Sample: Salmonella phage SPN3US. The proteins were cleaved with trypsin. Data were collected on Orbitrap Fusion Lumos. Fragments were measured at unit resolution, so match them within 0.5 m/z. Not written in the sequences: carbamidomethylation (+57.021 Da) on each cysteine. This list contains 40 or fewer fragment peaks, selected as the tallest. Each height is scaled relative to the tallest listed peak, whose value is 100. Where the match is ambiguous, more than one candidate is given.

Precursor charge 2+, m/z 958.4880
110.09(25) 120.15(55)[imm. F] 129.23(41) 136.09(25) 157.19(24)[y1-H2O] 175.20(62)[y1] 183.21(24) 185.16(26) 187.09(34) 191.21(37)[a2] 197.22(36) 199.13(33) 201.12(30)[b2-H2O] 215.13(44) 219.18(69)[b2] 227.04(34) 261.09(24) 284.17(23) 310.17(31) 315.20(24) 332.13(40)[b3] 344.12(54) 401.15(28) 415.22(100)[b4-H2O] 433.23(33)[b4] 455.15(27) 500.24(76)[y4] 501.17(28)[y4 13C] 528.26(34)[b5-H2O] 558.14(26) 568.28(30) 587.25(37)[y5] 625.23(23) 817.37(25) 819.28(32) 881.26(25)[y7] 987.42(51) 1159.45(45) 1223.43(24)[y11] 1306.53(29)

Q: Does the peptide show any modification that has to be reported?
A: Yes, namely oxidation on M11.

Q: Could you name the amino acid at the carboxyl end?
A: Residue: arginine (R).

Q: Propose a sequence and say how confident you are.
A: AFLTLFGDGIM(ox)FSPLDR
Estimated confidence: secure

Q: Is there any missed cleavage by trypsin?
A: No site was missed.

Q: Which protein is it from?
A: Uncharacterized protein (SPN3US_0028, G5DEC1), residues 217 to 233.